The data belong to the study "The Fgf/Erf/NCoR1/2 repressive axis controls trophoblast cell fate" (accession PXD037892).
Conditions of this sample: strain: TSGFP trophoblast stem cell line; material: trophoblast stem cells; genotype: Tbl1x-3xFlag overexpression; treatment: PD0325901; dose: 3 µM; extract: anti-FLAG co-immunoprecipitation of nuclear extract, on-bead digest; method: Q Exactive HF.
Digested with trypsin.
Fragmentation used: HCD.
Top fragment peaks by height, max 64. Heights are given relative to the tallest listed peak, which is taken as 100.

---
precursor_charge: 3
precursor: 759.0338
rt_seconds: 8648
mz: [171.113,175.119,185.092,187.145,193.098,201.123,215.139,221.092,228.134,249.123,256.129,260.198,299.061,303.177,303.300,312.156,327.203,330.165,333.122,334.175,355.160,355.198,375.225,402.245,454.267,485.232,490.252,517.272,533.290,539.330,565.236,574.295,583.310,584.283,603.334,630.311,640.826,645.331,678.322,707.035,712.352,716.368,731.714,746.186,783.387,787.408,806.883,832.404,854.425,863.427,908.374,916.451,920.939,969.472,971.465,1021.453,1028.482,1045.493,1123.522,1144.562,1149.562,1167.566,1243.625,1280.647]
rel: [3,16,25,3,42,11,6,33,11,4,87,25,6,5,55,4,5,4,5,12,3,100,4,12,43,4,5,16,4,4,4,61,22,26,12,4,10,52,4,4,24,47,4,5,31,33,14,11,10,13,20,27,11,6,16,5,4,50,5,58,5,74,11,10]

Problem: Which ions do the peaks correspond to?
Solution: a(2) = 193.098, b(2) = 221.092, y(2) = 260.198, internal LTD-H2O = 312.156, internal LTD = 330.165, internal NSM = 333.122, b(3) = 334.175, y(3) = 375.225, y(9)²⁺ = 485.232, y(4) = 490.252, internal PTHGGD = 565.236, y(11)²⁺ = 584.283, y(5) = 603.334, y(12)²⁺ = 640.826, b(6)-H2O = 645.331, y(15)²⁺ = 806.883, y(8) = 832.404, y(16)-H2O²⁺ = 854.425, y(16)²⁺ = 863.427, y(17)²⁺ = 920.939, y(9) = 969.472, y(18)²⁺ = 971.465, y(11)-H2O = 1149.562, y(11) = 1167.566, y(12) = 1280.647

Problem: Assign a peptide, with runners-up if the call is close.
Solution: GYLTDLNSMIPTHGGDIN[Deamidated]DIK
Reliability: confident